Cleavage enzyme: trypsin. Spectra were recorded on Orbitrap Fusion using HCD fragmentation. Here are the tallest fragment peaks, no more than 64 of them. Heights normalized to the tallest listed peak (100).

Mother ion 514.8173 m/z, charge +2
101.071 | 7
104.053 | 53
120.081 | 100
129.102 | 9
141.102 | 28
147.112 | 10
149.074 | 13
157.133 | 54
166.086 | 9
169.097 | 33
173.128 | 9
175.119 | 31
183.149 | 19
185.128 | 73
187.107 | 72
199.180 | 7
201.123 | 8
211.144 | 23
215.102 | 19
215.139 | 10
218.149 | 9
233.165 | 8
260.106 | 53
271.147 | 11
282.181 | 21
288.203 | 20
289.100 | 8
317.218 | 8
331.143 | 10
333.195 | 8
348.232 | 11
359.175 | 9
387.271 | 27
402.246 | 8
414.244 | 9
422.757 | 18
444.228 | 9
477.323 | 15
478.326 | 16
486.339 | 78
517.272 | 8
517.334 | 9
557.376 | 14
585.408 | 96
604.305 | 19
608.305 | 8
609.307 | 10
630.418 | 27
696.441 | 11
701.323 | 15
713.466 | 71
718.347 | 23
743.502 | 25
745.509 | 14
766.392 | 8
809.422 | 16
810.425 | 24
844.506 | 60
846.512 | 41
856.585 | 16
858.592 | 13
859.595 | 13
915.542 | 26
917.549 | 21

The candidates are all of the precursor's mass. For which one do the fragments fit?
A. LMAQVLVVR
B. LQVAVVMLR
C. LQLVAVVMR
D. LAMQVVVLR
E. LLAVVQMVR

D = LAMQVVVLR.

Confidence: 99%
Assignments: imm Q = 101.07, imm M = 104.05, a2 = 157.13, y1 = 175.12, b2 = 185.13, int MQ = 260.11, y2 = 288.20, int AMQ = 331.14, int MQV = 359.18, y3 = 387.27, y7-17^2 = 414.24, y7^2 = 422.76, b4 = 444.23, y4 = 486.34, y5 = 585.41, y6-17 = 696.44, y6 = 713.47, y7 = 844.51, y8 = 915.54